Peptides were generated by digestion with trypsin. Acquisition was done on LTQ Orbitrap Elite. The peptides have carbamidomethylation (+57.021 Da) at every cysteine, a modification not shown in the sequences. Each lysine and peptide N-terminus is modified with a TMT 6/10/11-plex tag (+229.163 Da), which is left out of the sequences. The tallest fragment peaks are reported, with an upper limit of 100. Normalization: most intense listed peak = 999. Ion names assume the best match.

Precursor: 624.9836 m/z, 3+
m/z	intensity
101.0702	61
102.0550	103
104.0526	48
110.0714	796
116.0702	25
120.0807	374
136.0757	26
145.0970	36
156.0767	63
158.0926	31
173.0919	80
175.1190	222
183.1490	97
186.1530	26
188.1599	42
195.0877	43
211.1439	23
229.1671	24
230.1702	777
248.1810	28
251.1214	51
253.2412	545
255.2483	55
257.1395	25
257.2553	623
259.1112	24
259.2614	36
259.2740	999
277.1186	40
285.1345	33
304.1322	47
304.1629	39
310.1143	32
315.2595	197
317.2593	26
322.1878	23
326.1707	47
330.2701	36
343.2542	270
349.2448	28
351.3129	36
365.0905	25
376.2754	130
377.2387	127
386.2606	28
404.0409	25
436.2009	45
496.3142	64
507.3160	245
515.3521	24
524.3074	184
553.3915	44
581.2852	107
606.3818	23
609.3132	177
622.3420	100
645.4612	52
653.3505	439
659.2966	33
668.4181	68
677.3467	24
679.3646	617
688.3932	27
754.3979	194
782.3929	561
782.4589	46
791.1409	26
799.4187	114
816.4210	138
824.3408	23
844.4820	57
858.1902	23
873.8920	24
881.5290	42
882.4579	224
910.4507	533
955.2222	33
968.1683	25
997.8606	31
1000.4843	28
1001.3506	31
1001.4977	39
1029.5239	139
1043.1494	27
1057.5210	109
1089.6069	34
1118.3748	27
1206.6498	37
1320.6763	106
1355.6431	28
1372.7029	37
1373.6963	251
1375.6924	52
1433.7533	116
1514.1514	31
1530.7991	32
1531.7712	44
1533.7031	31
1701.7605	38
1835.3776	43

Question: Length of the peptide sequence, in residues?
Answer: 11 residues.

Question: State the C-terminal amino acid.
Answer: K = lysine.

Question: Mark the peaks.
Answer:
| m/z | ion |
|---|---|
| 376.2754 | y1 |
| 507.3160 | y2 |
| 622.3420 | y3 |
| 679.3646 | y4 |
| 816.4210 | y5 |
| 377.2387 | b1 |
| 524.3074 | b2 |
| 653.3505 | b3 |
| 782.3929 | b4 |
| 910.4507 | b5 |
| 1057.5210 | b6 |
| 349.2448 | a1 |
| 496.3142 | a2 |
| 754.3979 | a4 |
| 882.4579 | a5 |
| 1029.5239 | a6 |
| 310.1143 | HGD internal |
| 101.0702 | Q immonium |
| 102.0550 | E immonium |
| 104.0526 | M immonium |
| 110.0714 | H immonium |
| 120.0807 | F immonium |
| 230.1702 | whole tag |

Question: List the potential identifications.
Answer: FFEEQFHGDMK
Match confidence: 0.99
Runners-up: -

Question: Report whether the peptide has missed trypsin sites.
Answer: No missed cleavages.

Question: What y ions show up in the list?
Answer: y1, y2, y3, y4 and y5.

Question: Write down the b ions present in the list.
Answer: b1, b2, b3, b4, b5 and b6.

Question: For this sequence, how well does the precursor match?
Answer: A theoretical m/z of 624.9833 puts the error at +0.4 ppm.